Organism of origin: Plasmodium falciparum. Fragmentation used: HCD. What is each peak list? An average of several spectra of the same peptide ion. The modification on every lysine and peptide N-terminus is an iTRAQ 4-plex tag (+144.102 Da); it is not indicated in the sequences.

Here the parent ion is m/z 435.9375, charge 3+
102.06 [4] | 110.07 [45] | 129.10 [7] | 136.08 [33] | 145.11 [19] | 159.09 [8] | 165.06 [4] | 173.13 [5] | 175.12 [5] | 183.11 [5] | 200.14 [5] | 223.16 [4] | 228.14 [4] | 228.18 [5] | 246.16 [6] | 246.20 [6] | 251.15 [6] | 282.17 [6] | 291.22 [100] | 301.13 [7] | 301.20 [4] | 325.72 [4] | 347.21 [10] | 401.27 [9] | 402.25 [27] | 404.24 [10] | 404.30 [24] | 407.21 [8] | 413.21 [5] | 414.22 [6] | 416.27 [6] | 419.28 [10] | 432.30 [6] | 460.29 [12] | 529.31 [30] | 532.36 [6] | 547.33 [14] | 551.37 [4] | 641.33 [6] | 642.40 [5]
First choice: TTLSLNLQK
Posterior probability: 99%
Modified residues: only the fixed ones | Theoretical neutral mass: 1304.7907 Da | Cleavages seen: 7 of 8
Explained peaks:
102.06 [4] ? | 110.07 [45] ? | 129.10 [7] ? | 136.08 [33] ? | 145.11 [19] tag ion | 159.09 [8] ? | 165.06 [4] ? | 173.13 [5] ? | 175.12 [5] ? | 183.11 [5] ? | 200.14 [5] int. LN-CO | 223.16 [4] ? | 228.14 [4] int. LN | 228.18 [5] ? | 246.16 [6] b(1) | 246.20 [6] ? | 251.15 [6] ? | 282.17 [6] ? | 291.22 [100] y(1) | 301.13 [7] ? | 301.20 [4] ? | 325.72 [4] ? | 347.21 [10] b(2) | 401.27 [9] y(2)-H2O | 402.25 [27] y(2)-NH3 | 404.24 [10] ? | 404.30 [24] ? | 407.21 [8] ? | 413.21 [5] ? | 414.22 [6] ? | 416.27 [6] ? | 419.28 [10] y(2) | 432.30 [6] a(3) | 460.29 [12] b(3) | 529.31 [30] b(4)-H2O | 532.36 [6] y(3) | 547.33 [14] b(4) | 551.37 [4] ? | 641.33 [6] ? | 642.40 [5] b(5)-H2O